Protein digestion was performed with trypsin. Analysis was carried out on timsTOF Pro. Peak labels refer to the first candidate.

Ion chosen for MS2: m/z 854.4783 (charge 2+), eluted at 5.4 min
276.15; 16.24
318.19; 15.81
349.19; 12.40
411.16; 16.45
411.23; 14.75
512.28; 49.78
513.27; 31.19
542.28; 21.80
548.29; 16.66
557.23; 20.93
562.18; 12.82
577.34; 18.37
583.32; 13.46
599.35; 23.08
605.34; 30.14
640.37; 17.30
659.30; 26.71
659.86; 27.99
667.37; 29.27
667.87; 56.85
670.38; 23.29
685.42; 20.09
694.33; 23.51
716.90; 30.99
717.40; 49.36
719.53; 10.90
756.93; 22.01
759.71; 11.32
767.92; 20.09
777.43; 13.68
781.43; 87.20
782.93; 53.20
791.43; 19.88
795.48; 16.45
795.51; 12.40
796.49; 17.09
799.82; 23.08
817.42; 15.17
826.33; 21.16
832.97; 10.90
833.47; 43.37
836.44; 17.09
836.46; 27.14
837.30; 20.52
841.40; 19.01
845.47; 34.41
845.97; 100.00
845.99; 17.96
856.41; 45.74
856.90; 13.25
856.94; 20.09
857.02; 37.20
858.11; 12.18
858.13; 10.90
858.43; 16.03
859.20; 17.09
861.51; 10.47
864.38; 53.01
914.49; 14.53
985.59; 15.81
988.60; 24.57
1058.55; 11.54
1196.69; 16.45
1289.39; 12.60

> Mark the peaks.
276.15: y2 +EK; 512.28: y4 +HV; 583.32: y5 +A; 817.42: y7 +PH; 914.49: y8 +P; 988.60: b9; 1196.69: b11 +HA; 667.37: b12^2+ +H; 716.90: b13^2+ +V; 781.43: b14^2+ +E; 513.27: y9-17^2+; 767.92: y14-17^2+; 845.47: prec-18^2+; 845.97: prec-17^2+; 542.28: internal-PHAHV; 717.40: b13^2+ isotope

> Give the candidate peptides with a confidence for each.
RPTTPIKPPHAHVEK
Estimated probability: 0.98

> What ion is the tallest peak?
The signal at m/z 845.97 corresponds to prec-17^2+, namely the whole peptide after loss of ammonia.

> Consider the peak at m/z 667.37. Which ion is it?
At m/z 667.37: b12^2+, corresponding to the first 12 residues (RPTTPIKPPHAH), charge 2+.

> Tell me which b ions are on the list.
b9, b11, b12, b13 and b14.